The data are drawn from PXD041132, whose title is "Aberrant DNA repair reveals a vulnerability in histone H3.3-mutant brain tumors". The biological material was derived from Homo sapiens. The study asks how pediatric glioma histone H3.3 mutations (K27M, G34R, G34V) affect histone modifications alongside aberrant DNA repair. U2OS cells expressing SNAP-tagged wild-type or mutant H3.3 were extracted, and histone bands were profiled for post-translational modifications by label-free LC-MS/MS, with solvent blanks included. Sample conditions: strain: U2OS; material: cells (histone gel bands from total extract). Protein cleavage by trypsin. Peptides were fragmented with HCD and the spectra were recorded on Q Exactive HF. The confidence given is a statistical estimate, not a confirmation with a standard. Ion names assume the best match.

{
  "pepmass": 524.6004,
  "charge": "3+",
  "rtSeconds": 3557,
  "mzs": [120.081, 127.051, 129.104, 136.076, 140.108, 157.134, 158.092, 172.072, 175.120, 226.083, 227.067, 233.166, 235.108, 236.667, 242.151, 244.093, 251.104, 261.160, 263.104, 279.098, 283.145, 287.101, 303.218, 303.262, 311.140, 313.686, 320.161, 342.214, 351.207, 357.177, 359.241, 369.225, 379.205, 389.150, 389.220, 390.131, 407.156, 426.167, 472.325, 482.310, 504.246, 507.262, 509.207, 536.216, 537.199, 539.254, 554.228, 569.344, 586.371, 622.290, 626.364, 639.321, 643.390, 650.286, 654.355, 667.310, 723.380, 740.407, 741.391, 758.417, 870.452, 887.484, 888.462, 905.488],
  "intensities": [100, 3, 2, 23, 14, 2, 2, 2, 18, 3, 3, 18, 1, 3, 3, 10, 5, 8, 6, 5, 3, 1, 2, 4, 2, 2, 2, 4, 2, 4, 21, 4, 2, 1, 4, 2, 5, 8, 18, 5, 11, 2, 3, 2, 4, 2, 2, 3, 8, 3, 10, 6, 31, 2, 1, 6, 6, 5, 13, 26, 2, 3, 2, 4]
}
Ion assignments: 175.120 y1, 359.241 y2, 472.325 y3, 236.667 y3²⁺, 586.371 y4, 643.390 y5, 758.417 y6, 905.488 y7, 261.160 b2, 389.220 b3, 504.246 b4, 667.310 b5, 158.092 y1-NH3, 342.214 y2-NH3, 569.344 y4-NH3, 626.364 y5-NH3, 313.686 y5-NH3²⁺, 740.407 y6-H2O, 741.391 y6-NH3, 887.484 y7-H2O, 888.462 y7-NH3, 650.286 b5-NH3, 233.166 a2, 172.072 int. GN, 235.108 int. FD-CO, 242.151 int. LQ, 244.093 int. QD, 251.104 int. DY-CO, 263.104 int. FD, 279.098 int. DY, 283.145 int. YF-CO, 287.101 int. DGN, 311.140 int. YF, 357.177 int. LQD, 407.156 int. QDY, 426.167 int. DYF, 554.228 int. QDYF, 120.081 imm(F), 136.076 imm(Y)
Leading candidate: FLQDYFDGNLK[+56.0262]R 90%
Formula: C73H106N18O21
Monoisotopic mass: 1570.7780 Da
Precursor mass error: +0.9 ppm
Matched intensity: 83%
Bond coverage: 10 of 11
From protein: Protein disulfide-isomerase A3 (PDIA3, P30101)
Residues: 352-363
Organism: Homo sapiens
Residues whose order the peaks leave open: F1-L2